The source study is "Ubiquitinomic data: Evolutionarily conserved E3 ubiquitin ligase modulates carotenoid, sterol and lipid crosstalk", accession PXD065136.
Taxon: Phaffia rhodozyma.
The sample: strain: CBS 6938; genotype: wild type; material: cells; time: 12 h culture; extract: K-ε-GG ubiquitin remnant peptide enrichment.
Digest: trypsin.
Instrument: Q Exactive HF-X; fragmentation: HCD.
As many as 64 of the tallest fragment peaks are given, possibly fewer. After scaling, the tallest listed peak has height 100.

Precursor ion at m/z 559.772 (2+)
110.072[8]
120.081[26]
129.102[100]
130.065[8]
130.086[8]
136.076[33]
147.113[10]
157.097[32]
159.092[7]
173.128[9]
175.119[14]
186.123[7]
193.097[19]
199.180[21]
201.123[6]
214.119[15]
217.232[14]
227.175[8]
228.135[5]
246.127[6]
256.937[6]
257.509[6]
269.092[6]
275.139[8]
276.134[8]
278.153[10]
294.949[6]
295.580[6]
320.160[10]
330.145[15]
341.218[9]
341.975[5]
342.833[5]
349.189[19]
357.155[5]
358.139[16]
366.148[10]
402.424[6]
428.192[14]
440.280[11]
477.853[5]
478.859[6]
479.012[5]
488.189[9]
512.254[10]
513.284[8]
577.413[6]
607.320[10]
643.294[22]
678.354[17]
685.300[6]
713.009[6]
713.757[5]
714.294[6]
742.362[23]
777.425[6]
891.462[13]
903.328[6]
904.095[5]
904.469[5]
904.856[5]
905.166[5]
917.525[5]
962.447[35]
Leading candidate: GVGYVMYAMK
Probability correct: 99%
Could also be: -
Theoretical neutral mass: 1117.5300 Da | Bond coverage: 8 of 9 | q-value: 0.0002 | From protein: Nucleolar protein fibrillarin NOP77 (RRM superfamily) (A0A0F7SQP4) | Protein positions: 63-72 | Organism: Phaffia rhodozyma | Residues the ladder does not order: G1-V2
Assignments: 129.102 -> a2, 130.086 -> y1-NH3, 136.076 -> imm(Y), 147.113 -> y1, 157.097 -> b2, 186.123 -> a3, 214.119 -> b3, 278.153 -> y2, 320.160 -> internal VGY, 349.189 -> y3, 366.148 -> internal MYA, 512.254 -> y4, 643.294 -> y5, 742.362 -> y6, 962.447 -> y8